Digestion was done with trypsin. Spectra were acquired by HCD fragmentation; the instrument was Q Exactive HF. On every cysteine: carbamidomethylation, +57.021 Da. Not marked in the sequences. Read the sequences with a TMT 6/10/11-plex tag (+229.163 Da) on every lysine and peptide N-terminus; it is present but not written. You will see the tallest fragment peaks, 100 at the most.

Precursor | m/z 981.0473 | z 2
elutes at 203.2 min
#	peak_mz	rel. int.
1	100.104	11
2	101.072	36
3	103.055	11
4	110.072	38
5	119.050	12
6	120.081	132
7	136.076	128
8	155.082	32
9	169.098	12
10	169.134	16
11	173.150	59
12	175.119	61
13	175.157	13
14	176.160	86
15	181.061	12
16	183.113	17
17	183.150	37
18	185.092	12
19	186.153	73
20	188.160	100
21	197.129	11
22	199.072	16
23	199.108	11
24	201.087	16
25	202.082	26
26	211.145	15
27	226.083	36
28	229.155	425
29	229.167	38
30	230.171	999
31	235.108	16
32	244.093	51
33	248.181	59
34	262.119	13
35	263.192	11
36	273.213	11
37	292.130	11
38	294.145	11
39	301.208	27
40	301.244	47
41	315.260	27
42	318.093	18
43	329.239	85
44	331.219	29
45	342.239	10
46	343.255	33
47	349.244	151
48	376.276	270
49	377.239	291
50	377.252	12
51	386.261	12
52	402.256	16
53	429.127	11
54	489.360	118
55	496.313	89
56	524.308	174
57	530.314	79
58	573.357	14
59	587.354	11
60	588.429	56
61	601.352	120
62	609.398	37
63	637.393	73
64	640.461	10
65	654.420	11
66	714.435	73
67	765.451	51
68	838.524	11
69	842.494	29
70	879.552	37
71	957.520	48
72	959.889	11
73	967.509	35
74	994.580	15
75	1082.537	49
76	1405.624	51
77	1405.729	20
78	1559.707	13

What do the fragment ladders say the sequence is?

The 2+ precursor ion, m/z 981.0473, has neutral mass 1960.080 Da.

The y series goes from the C-terminus, and its starting value is water plus a proton (19.018):
y1 376.276: +357.258 = K(+229.16)
y2 489.360: +113.084 = L/I
y3 588.429: +99.069 = V
y5 879.552: +291.123 = perhaps Q + Y (order unknown)
y6 994.580: +115.028 = D
Step from the final y ion to the whole peptide (MH+): 966.51 = residues not identified by this step

b ladder, starting at 1.007 for a proton, read from the N-terminus:
b1 377.239: +376.232 = F with the terminal +229.16
b2 524.308: +147.069 = F
b3 637.393: +113.085 = L/I
b4 765.451: +128.058 = Q
b6 967.509: +202.058 = perhaps A + M, or D + S (order unknown)
b7 1082.537: +115.028 = D

From these steps alone: FFLQ[gap 202.058]D[gap 291.123]VLK. L is written for L/I.

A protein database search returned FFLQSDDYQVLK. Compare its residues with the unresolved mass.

The gap of 202.058 is SD, calculated 202.059.
The gap of 291.123 is YQ, calculated 291.122.
Total: 1960.071 Da calculated, 1960.080 Da from the precursor.

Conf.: almost certain
Explained peaks: 230.171 [cleaved tag], 377.239 [b1+], 376.276 [y1+], 524.308 [b2+], 349.244 [a1+], 120.081 [Imm-F], 136.076 [Imm-Y], 489.360 [y2+], 496.313 [a2+], 637.393 [b3+], 588.429 [y3+], 765.451 [b4+], 1082.537 [b7+], 879.552 [y5+], 609.398 [a3+], 101.072 [Imm-Q], 967.509 [b6+], 318.093 [internal SDD], 994.580 [y6+]